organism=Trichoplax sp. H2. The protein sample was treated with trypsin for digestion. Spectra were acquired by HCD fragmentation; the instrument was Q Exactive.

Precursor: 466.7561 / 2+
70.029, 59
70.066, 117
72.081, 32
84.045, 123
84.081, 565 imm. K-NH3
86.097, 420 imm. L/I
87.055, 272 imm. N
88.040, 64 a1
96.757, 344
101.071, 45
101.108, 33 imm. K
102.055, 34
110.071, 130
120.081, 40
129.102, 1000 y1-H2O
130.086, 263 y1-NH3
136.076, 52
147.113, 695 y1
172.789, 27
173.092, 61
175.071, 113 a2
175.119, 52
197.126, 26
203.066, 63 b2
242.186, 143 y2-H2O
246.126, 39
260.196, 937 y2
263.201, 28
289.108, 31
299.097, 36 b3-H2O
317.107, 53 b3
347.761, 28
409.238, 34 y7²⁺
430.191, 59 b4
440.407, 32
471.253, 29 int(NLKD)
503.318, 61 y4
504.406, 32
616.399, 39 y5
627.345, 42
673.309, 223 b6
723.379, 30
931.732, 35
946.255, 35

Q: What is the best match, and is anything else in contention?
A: DSNLKDIK - 0.99

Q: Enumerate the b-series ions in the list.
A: b2, b3, b4 and b6.

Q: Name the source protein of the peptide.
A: Glycine N-methyltransferase (TRIADDRAFT_59780, B3S6E8, Trichoplax adhaerens), residues 201 to 208.

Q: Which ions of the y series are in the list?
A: y1, y2, y4, y5 and y7.

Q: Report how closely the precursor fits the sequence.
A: Computed m/z 466.7560, giving +0.2 ppm error.